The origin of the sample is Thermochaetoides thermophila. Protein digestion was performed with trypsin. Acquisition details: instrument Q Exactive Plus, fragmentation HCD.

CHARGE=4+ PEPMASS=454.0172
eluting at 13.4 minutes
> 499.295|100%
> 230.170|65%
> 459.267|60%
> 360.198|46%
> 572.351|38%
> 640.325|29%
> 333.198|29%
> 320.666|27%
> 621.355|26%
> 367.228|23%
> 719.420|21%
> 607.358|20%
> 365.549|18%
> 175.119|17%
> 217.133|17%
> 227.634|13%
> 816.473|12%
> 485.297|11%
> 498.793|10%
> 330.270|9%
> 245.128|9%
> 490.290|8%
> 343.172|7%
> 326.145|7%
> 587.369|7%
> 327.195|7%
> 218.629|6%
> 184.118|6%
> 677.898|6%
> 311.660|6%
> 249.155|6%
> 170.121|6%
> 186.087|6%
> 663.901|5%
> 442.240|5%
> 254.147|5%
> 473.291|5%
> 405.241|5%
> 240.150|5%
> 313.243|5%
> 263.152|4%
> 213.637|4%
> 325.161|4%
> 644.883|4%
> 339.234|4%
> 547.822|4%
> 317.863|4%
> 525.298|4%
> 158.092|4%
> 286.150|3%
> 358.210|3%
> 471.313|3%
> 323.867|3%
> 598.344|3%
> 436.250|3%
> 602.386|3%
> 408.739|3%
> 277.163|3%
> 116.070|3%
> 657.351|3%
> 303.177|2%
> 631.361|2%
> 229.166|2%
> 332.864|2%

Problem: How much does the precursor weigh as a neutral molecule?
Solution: The calculation (m/z − 1.00728) × 4 returns 1812.040 Da.

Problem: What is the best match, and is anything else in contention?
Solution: [TMT6plex]-HSADK[TMT6plex]PFLVGQR (confidence 99%)

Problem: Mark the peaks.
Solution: 158.09 = y1-NH3, 175.12 = y1, 184.12 = b1++, 186.09 = internal GQ, 217.13 = internal PF-CO, 218.63 = b2-H2O++, 227.63 = b2++, 230.17 = intact tag, 245.13 = internal PF, 254.15 = b3-H2O++, 263.15 = b3++, 286.15 = y2-NH3, 303.18 = y2, 311.66 = b4-H2O++, 320.67 = b4++, 333.20 = b5+++, 339.23 = a1, 343.17 = y3-NH3, 358.21 = internal PFL, 360.20 = y3, 365.55 = b6+++, 367.23 = b1, 408.74 = y7++, 436.25 = b2-H2O, 442.24 = y4-NH3, 459.27 = y4, 473.29 = internal DK[TMT6plex], 490.29 = b5-H2O++, 499.30 = b5++, 525.30 = b3, 547.82 = b6++, 572.35 = y5, 587.37 = y8++, 602.39 = internal K[TMT6plex]PF, 621.36 = b7++, 631.36 = internal SADK[TMT6plex], 640.33 = b4, 644.88 = y9++, 677.90 = b8++, 719.42 = y6, 816.47 = y7

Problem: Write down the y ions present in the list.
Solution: y1, y2, y3, y4, y5, y6, y7, y8 and y9.